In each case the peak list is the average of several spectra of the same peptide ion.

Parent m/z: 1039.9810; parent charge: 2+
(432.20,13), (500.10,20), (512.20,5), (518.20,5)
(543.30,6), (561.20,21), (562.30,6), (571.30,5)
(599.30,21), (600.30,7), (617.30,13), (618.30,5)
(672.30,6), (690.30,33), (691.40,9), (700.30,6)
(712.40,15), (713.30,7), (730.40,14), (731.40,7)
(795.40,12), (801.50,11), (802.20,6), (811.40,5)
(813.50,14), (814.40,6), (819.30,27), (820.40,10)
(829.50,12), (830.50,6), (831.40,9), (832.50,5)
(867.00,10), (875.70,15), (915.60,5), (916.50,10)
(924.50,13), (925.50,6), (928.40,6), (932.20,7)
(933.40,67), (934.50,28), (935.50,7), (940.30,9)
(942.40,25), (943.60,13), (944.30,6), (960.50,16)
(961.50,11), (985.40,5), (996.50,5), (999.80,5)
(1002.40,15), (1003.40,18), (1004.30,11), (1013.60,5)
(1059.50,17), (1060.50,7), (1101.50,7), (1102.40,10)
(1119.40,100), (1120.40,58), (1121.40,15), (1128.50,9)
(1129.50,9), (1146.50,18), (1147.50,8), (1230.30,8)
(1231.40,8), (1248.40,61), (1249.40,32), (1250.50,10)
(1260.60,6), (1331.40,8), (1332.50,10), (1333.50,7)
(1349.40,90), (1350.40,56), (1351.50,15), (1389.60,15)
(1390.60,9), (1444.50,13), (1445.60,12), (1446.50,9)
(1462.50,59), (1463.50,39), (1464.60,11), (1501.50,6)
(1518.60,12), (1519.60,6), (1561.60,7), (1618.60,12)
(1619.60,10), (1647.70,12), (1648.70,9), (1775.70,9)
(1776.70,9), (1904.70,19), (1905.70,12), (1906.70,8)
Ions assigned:
* 432.20 = y3 +QER
* 561.20 = y4 +E
* 690.30 = y5 +E
* 819.30 = y6 +E
* 933.40 = y7 +N
* 1119.40 = y9 +VS
* 1248.40 = y10 +E
* 1349.40 = y11 +T
* 1462.50 = y12 +L
* 1561.60 = y13 +V
* 1618.60 = y14 +G
* 996.50 = y17²⁺ +LEM
* 518.20 = b5
* 617.30 = b6 +V
* 730.40 = b7 +L
* 831.40 = b8 +T
* 960.50 = b9 +E
* 1059.50 = b10 +V
* 1146.50 = b11 +S
* 1260.60 = b12 +N
* 1389.60 = b13 +E
* 1518.60 = b14 +E
* 1647.70 = b15 +E
* 1775.70 = b16 +Q
* 1904.70 = b17 +E
* 543.30 = y4-H2O
* 672.30 = y5-H2O
* 802.20 = y6-NH3
* 1002.40 = y8-H2O
* 1003.40 = y8-NH3
* 1101.50 = y9-H2O
* 1102.40 = y9-NH3
* 1231.40 = y10-NH3
* 1331.40 = y11-H2O
* 1332.50 = y11-NH3
* 1444.50 = y12-H2O
* 500.10 = b5-H2O
* 599.30 = b6-H2O
* 712.40 = b7-H2O
* 813.50 = b8-H2O
* 942.40 = b9-H2O
* 1128.50 = b11-H2O
* 1501.50 = b14-NH3
* 562.30 = y4 isotope
* 600.30 = b6-H2O isotope
* 618.30 = b6 isotope
* 691.40 = y5 isotope
* 713.30 = b7-H2O isotope
* 731.40 = b7 isotope
* 814.40 = b8-H2O isotope
* 820.40 = y6 isotope
* 832.50 = b8 isotope
* 934.50 = y7 isotope
* 943.60 = b9-H2O isotope
* 961.50 = b9 isotope
* 1004.30 = y8-NH3 isotope
* 1060.50 = b10 isotope
* 1120.40 = y9 isotope
* 1147.50 = b11 isotope
* 1249.40 = y10 isotope
* 1333.50 = y11-NH3 isotope
* 1350.40 = y11 isotope
* 1390.60 = b13 isotope
* 1445.60 = y12-H2O isotope
* 1463.50 = y12 isotope
* 1519.60 = b14 isotope
* 1619.60 = y14 isotope
* 1648.70 = b15 isotope
* 1776.70 = b16 isotope
* 1905.70 = b17 isotope
Possible identities:
* SLEMGVLTEVSNEEEQER - very strong
Modified residues: none; Formula: C84H139N23O36S; Intensity explained: 83%; Species: Escherichia coli

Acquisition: The sample was taken from Escherichia coli. Spectra were acquired by CID fragmentation. Expect fragment mass errors of up to 0.5 m/z.